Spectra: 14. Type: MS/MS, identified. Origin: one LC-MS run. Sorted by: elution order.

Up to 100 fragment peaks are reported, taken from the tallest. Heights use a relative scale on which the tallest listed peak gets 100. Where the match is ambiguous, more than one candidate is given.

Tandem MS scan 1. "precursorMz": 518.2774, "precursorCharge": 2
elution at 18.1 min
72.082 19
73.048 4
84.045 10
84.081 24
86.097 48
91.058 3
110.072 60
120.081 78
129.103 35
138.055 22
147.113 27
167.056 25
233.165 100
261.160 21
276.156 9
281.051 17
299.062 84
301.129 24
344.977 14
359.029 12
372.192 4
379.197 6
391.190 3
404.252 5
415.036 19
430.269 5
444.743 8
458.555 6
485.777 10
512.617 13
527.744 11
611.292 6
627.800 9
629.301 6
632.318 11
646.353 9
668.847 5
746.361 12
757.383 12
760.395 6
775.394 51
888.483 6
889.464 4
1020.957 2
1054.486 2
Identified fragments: y1 +K at 147.113; y2 +E at 276.156; y3 +K at 404.252; y5 +QN at 646.353; y6 +E at 775.394; y7 +I at 888.483; y7^2 at 444.743; b2 +FI at 261.160; b6 at 760.395; y1-18 at 129.103; y6-18 at 757.383; y6-18^2 at 379.197; b3-18 at 372.192; a2 at 233.165; imm(E-18) at 84.045; imm(K-17) at 84.081; imm(L/I) at 86.097; imm(F) at 120.081
Candidate peptides:
* FIEQNKEK | firm, 99%
Formula: C46H74N12O15
Monoisotopic mass: 1034.5397 Da
Error: +0.6 ppm
Species: Mus musculus

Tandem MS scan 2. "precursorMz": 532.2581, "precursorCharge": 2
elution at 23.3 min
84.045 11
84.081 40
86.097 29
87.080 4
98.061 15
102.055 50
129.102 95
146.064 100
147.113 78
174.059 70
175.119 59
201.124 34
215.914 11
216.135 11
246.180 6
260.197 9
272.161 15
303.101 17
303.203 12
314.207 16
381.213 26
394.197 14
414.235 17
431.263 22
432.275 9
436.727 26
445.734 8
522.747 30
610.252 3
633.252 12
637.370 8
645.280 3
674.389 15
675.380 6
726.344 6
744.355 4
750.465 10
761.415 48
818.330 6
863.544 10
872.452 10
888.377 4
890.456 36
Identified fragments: y1 +K at 147.113; y2 +V at 246.180; y3 +G at 303.203; y4 +Q at 431.263; y4^2 at 216.135; y6 +KD at 674.389; y7 +S at 761.415; y7^2 at 381.213; y8 +E at 890.456; y8^2 at 445.734; b1 +(ac)-M at 174.059; b2 +E at 303.101; b5 +SKD at 633.252; b7 +QG at 818.330; y1-18 at 129.102; y4-17 at 414.235; y8-18 at 872.452; y8-18^2 at 436.727; a1 at 146.064; imm(E-18) at 84.045; imm(K-17) at 84.081; imm(E) at 102.055
Candidate peptides:
* (ac)-MESKDQGVK | firm, 99%
Formula: C43H74N12O17S
Monoisotopic mass: 1062.5016 Da
Error: +0.1 ppm
Species: Mus musculus

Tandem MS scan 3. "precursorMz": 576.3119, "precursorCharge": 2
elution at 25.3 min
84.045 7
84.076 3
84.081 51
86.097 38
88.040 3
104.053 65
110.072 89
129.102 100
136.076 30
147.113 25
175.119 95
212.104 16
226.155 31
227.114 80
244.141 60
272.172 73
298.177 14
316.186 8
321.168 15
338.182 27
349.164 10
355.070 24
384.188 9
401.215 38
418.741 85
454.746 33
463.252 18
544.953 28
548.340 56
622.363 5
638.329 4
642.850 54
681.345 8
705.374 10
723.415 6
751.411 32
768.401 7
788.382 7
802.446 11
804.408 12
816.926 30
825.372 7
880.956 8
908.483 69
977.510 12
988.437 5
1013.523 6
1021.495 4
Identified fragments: y1 +R at 175.119; y3 +PE at 401.215; y8 at 908.483; y8^2 at 454.746; b2 +SR at 244.141; b6 at 622.363; b7 +E at 751.411; b9 +PE at 977.510; y3-17 at 384.188; b2-17 at 227.114; a7 at 723.415; imm(E-18) at 84.045; imm(L/I) at 86.097
Candidate peptides:
* SRPPALEPER | good, 90%
Formula: C49H82N16O16
Monoisotopic mass: 1150.6095 Da
Error: -0.2 ppm
Species: Mus musculus

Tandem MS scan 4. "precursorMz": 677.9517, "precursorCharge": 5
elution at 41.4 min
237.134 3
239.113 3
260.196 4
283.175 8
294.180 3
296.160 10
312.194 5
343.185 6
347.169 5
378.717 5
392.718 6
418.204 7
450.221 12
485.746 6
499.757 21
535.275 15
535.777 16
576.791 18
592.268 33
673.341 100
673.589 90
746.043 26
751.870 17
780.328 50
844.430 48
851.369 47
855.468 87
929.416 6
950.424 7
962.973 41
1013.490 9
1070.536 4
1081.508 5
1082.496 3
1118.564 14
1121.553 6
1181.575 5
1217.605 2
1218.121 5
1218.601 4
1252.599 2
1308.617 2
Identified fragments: y14^2 at 751.870; y18^2 at 962.973; y19^2 +T at 1013.490; y21^2 +PL at 1118.564; y21^3 at 746.043; y23^2 +PT at 1217.605; y24^3 +P at 844.430; b6^2 at 343.185; b7^2 +V at 392.718; b8 +A at 855.468; int. TPL-18 at 294.180; int. PPT at 296.160; int. TPL at 312.194
Candidate peptides:
* LRGTQEVAPPTPLTPTSHTANTSPRPVSGMER | good, 90%
Formula: C143H237N45O48S
Monoisotopic mass: 3384.7208 Da
Error: +0.4 ppm
Species: Mus musculus

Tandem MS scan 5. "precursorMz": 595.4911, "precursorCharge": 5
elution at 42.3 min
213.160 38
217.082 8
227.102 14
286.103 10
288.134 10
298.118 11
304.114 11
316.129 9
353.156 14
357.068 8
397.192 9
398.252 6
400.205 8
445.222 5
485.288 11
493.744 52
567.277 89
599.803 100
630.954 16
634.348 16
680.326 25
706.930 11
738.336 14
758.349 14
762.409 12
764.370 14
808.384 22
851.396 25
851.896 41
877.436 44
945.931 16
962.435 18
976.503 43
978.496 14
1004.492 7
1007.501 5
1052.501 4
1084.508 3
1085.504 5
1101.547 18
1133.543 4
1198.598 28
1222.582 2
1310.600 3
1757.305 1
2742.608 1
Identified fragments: y8 at 1004.492; y9 +P at 1101.547; y10 +P at 1198.598; y10^2 at 599.803; y10^3 at 400.205; b4 at 353.156; b10^2 at 493.744; b11 +F at 1133.543; b11^2 at 567.277; b13^2 +PE at 680.326; y6-17^2 at 397.192; b15-18^2 at 758.349; int. ES at 217.082; int. PE at 227.102; int. ESS-18 at 286.103; int. ESS at 304.114
Candidate peptides:
* HGGTPARPPDFPESSEIPPGHIYHSYK | good, 90%
Formula: C135H193N37O40
Monoisotopic mass: 2972.4206 Da
Error: -0.5 ppm
Species: Mus musculus

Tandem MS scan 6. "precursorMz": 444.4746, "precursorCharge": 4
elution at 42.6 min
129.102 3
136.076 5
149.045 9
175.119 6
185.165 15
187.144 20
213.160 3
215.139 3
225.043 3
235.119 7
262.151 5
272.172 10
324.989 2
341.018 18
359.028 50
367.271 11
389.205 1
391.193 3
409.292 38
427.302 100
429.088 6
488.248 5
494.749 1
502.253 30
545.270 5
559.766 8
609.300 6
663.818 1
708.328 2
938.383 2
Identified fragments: y1 +R at 175.119; y2 +S at 262.151; y3 +E at 391.193; y4 +P at 488.248; y5 +G at 545.270; y6 +Y at 708.328; y8 +DD at 938.383; y11^2 +FIK at 663.818; b2 +TL at 215.139; a2 at 187.144; imm(Y) at 136.076
Candidate peptides:
* TLPHFIKDDYGPESR | good, 90%
Formula: C80H119N21O25
Monoisotopic mass: 1773.8686 Da
Error: +0.4 ppm
Species: Mus musculus

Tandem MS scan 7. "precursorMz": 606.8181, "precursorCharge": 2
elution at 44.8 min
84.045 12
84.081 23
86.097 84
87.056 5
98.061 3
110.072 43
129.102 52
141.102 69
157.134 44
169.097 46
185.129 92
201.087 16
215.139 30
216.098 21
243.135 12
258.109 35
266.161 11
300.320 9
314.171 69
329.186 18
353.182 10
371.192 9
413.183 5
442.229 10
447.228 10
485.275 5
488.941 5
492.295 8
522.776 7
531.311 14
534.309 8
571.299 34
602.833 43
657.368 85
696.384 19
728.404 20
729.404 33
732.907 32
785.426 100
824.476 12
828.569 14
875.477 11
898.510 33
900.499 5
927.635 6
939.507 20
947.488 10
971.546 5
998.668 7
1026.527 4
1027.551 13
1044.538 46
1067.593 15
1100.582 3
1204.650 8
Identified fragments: y5 at 531.311; y9 at 947.488; y10 +P at 1044.538; y10^2 at 522.776; y11^2 +P at 571.299; b2 +AP at 169.097; b4 +PS at 353.182; y1-18 at 129.102; y10-18 at 1026.527; a2 at 141.102; int. PPSM at 413.183; imm(K-17) at 84.081; imm(L/I) at 86.097
Candidate peptides:
* APPSMPTPSSLK | firm, 99%
Formula: C53H89N13O17S
Monoisotopic mass: 1211.6220 Da
Error: -0.3 ppm
Species: Mus musculus
Probable co-eluting peptide: LAEIGAPIQGSR, charge 2, m/z 606.34; its peaks: b2 at 185.129; b3 at 314.171; y4 at 447.228; y6 at 657.368; y7 at 728.404; y8 at 785.426; y9 at 898.510; y10 at 1027.551

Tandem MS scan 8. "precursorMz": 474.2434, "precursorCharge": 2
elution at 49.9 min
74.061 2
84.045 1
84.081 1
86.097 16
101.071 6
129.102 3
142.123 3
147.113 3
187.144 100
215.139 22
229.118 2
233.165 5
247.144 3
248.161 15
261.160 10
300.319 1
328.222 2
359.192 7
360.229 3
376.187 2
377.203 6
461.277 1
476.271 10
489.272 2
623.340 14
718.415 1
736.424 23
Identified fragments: y1 +K at 147.113; y2 +N at 261.160; y3 +V at 360.229; y4 +T at 461.277; y7 +SVA at 718.415; y1-18 at 129.102; imm(T) at 74.061; imm(K-17) at 84.081
Candidate peptides:
* NDSVATVNK | good, 90%
Formula: C38H66N12O16
Monoisotopic mass: 946.4720 Da
Error: +0.3 ppm
Species: Mus musculus

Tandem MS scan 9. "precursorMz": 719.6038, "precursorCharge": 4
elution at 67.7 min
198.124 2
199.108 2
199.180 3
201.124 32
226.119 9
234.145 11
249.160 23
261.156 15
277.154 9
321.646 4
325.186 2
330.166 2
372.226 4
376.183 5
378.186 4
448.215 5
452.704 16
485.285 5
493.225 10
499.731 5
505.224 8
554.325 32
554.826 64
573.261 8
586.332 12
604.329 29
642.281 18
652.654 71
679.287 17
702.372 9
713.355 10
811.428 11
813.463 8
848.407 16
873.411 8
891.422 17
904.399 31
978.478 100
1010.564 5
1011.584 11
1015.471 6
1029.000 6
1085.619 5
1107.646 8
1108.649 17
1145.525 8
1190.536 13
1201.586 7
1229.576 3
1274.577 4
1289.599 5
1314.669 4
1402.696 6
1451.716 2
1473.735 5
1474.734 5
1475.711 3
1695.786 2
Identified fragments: y2 +SK at 234.145; y5 +SGD at 493.225; y7 +AD at 679.287; y9 +PQ at 904.399; y9^2 at 452.704; y11 +LQ at 1145.525; y12 +E at 1274.577; b2 +YL at 277.154; b7 at 891.422; b10 +PSD at 1190.536; b11 +V at 1289.599; b12 +L at 1402.696; b13 +A at 1473.735; b3-18 at 372.226; b7-18 at 873.411; a2 at 249.160; b13 isotope at 1474.734
Candidate peptides:
* YLLDRDDPSDVLAKELQPQADSGDSK | good, 90%
Formula: C122H195N33O47
Monoisotopic mass: 2874.3883 Da
Error: -0.8 ppm
Species: Mus musculus

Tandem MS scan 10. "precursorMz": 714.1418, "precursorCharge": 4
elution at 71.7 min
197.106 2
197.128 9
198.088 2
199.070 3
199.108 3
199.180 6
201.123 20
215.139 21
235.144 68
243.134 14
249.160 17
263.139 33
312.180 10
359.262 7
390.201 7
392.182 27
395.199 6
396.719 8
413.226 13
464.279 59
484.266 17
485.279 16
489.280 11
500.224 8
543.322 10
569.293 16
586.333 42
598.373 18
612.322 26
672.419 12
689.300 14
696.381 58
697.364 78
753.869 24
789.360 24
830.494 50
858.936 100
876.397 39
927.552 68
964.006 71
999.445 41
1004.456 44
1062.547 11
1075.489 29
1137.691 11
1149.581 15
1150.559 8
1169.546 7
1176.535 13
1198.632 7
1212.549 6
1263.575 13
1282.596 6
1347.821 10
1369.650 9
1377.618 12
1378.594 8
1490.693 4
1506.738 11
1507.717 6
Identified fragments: y3 +LVK at 359.262; y6 +AEL at 672.419; y8 +SA at 830.494; y9 +P at 927.552; y9^2 at 464.279; y11 +PL at 1137.691; y13 +PI at 1347.821; b3 +RQQ at 413.226; b4 +A at 484.266; b5 +Q at 612.322; b8 +EEE at 999.445; b8^2 at 500.224; b10 +LG at 1169.546; b12 +IS at 1369.650; b13 +H at 1506.738; b13^2 at 753.869; b15^2 +PI at 858.936; b17^2 +PL at 964.006; int. IS at 201.123; int. EL-28 at 215.139; int. EL at 243.134; int. PSAAEL at 569.293
Candidate peptides:
* RQQAQEEELGISHPIPLPSAAELLVK | good, 90%
Formula: C126H209N35O40
Monoisotopic mass: 2852.5396 Da
Error: -0.5 ppm
Probable co-eluting peptide: YVELFLNSTAGASGGAYEHR, charge 3, m/z 714.68; its peaks: b2 at 263.139; y2 at 312.180; b3 at 392.182; y7 at 789.360; y8 at 876.397; y10 at 1004.456; y11 at 1075.489; y12 at 1176.535; y13 at 1263.575; y14 at 1377.618; y15 at 1490.693

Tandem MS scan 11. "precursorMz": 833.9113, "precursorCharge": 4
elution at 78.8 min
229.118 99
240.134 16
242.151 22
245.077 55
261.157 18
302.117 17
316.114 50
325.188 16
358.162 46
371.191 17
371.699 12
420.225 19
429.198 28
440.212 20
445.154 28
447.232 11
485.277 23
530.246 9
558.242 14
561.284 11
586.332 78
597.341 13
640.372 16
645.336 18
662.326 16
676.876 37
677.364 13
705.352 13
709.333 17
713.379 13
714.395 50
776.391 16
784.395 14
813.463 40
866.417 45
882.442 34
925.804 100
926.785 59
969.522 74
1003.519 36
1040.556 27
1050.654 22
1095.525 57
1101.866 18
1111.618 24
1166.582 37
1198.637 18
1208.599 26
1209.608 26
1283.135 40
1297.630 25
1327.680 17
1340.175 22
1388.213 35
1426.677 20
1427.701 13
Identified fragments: y2 +NK at 261.157; y3 +W at 447.232; y4 +N at 561.284; y5 +T at 662.326; y7 +GF at 866.417; y9 +TQ at 1095.525; y10 +L at 1208.599; y21^2 at 1283.135; y23^2 +PL at 1388.213; y23^3 at 925.804; b2 +ID at 229.118; b3 +E at 358.162; b4 +A at 429.198; b5 +E at 558.242; a5 at 530.246; int. DEA at 316.114; int. PLN at 325.188; int. PLND at 440.212; y10 isotope at 1209.608
Candidate peptides:
* IDEAEPLNDEELEEKEKLLTQGFTNWNK | good, 90%
Formula: C146H226N36O53
Monoisotopic mass: 3331.6096 Da
Error: +1.9 ppm
Species: Mus musculus

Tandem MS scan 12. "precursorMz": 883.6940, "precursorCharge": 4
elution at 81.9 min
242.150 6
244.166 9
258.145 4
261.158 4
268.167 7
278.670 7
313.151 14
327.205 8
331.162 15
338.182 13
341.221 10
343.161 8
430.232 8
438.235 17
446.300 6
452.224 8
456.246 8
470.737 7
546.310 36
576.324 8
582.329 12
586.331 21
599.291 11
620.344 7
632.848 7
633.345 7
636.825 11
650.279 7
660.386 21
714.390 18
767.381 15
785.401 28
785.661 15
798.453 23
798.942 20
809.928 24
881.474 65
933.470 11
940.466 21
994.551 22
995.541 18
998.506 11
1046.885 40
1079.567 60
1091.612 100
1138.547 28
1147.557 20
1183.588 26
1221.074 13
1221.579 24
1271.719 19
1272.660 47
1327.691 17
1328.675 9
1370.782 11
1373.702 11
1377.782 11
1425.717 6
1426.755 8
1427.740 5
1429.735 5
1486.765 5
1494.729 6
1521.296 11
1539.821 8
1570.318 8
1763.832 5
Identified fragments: y4 at 446.300; y9 at 881.474; y10 +I at 994.551; y11 +P at 1091.612; y11^2 at 546.310; b3 +SHL at 338.182; b4 +N at 452.224; b5 +F at 599.291; b7 +SV at 785.401; b16 at 1763.832; b22^2 at 1147.557; b23^2 +F at 1221.074; y19-17^2 at 940.466; b7-18 at 767.381; b22-18^2 at 1138.547; int. IGS at 258.145; int. PIG at 268.167; int. QPS at 313.151; b23^2 isotope at 1221.579
Candidate peptides:
* SHLNFSVLESPALHCQPSTSSAFPIGSSGFSLVK | good, 90%
Formula: C158H243N41O49S
Monoisotopic mass: 3530.7504 Da
Error: -1.0 ppm
Species: Mus musculus

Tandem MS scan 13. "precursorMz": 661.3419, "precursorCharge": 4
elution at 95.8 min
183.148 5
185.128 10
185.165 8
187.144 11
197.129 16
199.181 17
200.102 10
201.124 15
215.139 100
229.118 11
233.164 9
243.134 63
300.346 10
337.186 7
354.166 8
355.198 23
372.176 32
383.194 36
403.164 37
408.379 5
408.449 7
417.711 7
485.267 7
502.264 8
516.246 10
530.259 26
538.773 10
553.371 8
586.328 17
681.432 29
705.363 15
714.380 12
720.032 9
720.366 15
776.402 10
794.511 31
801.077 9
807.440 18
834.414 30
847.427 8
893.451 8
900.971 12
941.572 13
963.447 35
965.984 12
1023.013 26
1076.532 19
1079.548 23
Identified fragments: y6 at 705.363; y7 +E at 834.414; y7^2 at 417.711; y8 +E at 963.447; y9 +L at 1076.532; y9^2 at 538.773; y16^2 at 900.971; y18^2 +DE at 1023.013; y19^2 +L at 1079.548; y19^3 at 720.032; b2 +LE at 243.134; b3 +E at 372.176; b4 +I at 485.267; y9-17^2 at 530.259; b3-18 at 354.166; a2 at 215.139; int. LA at 185.128; int. AQ at 200.102; int. LD-28 at 201.124; int. LD at 229.118; y19^3 isotope at 720.366
Candidate peptides:
* LEEILDEANRLAAQLEECALKDR | good, 90%
Formula: C111H188N32O40S
Monoisotopic mass: 2641.3381 Da
Error: +0.1 ppm
Species: Mus musculus

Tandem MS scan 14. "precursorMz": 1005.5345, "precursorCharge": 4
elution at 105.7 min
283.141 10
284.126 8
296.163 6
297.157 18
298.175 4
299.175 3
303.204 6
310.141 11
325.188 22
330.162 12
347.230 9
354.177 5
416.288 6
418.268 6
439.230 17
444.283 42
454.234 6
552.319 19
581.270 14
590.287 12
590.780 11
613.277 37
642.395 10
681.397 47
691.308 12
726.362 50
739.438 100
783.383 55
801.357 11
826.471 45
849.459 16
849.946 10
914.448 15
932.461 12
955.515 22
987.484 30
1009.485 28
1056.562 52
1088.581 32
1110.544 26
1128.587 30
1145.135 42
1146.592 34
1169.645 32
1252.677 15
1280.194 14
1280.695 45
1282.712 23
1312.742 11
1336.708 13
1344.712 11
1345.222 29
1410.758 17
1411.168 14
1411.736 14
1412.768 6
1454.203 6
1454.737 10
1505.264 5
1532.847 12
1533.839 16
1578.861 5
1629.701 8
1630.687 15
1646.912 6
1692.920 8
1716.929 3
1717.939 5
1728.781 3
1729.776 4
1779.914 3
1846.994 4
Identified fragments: y3 +LSK at 347.230; y4 +P at 444.283; y7 +PPT at 739.438; y8 +S at 826.471; y9 +E at 955.515; y10 +T at 1056.562; y11 +L at 1169.645; y17 at 1692.920; y33^2 at 1716.929; b10 at 932.461; b12 +TL at 1146.592; b9-18 at 801.357; b10-18 at 914.448; b12-18 at 1128.587; int. GGPA at 283.141; int. PPT at 296.163; int. PAQ at 297.157; int. PLS at 298.175; int. PLN at 325.188; int. GPAQ at 354.177; int. PLNN at 439.230; int. PLNNL at 552.319
Candidate peptides:
* LTGGGSNMTLTLPLNNLVNTSDIGGPAQLLTESPPTPLSK | good, 90%
Formula: C174H292N46O60S
Monoisotopic mass: 4018.0933 Da
Error: +3.9 ppm
Species: Mus musculus

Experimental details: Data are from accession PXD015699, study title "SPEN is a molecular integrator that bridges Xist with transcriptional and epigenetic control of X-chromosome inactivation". Source organism: Mus musculus. The study asks how the Xist-binding protein SPEN mediates gene silencing during X-chromosome loss of activity in mouse embryos and embryonic stem cells. Proteomics after GFP-trap pull-down from nuclear extracts was used to identify protein partners of SPEN's SPOC domain. Sample conditions: material: nuclear extract; extract: GFP-trap immunoprecipitate. Enzyme used for proteolysis: trypsin. Instrument = Q Exactive HF-X; fragmentation = HCD.